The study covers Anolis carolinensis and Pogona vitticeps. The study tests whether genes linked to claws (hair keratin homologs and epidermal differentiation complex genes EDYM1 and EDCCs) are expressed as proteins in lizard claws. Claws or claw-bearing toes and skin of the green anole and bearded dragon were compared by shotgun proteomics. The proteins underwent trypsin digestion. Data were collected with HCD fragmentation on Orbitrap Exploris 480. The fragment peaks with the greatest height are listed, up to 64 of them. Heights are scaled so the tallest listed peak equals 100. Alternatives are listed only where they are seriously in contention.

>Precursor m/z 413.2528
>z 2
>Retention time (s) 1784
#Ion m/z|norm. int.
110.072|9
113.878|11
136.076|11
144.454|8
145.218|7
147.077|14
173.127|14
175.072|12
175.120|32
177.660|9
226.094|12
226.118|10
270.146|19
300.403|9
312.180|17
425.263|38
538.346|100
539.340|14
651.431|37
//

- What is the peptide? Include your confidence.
  SSILLHR
Estimated confidence: strong

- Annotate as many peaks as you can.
  - 175.120: y1+
- 312.180: y2+
- 425.263: y3+
- 538.346: y4+
- 651.431: y5+
- 175.072: b2+
- 270.146: b3-H2O+
- 147.077: a2+
- 110.072: imm(H)

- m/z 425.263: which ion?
  m/z 425.263 is assigned as y3+, that is, the last 3 residues (LHR), charge 1+.

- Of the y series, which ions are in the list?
  y1, y2, y3, y4 and y5.